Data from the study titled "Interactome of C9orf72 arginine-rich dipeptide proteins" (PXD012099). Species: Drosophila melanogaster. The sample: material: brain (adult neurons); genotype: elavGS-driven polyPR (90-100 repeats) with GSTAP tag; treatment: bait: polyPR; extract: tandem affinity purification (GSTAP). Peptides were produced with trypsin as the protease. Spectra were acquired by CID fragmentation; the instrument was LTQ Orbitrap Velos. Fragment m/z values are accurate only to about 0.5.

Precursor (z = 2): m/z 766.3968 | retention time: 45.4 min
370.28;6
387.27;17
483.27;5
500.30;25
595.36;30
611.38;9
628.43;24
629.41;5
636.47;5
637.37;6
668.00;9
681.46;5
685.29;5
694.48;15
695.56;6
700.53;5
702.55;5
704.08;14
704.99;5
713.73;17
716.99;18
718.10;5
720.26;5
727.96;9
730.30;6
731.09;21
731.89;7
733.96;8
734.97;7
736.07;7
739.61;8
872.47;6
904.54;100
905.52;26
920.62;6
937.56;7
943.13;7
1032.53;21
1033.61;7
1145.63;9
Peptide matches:
#1 [+57.0215]-SNQLQPIVYEQR | 65%
Neutral mass: 1530.779 Da
Peak labels:
595.36 y4
694.48 y5
904.54 y7
1032.53 y8
1145.63 y9
637.37 y10++
387.27 b3
500.30 b4
628.43 b5
937.56 b8
370.28 b3-NH3
483.27 b4-NH3
611.38 b5-NH3
920.62 b8-NH3
629.41 b5 isotope
695.56 y5 isotope
905.52 y7 isotope
1033.61 y8 isotope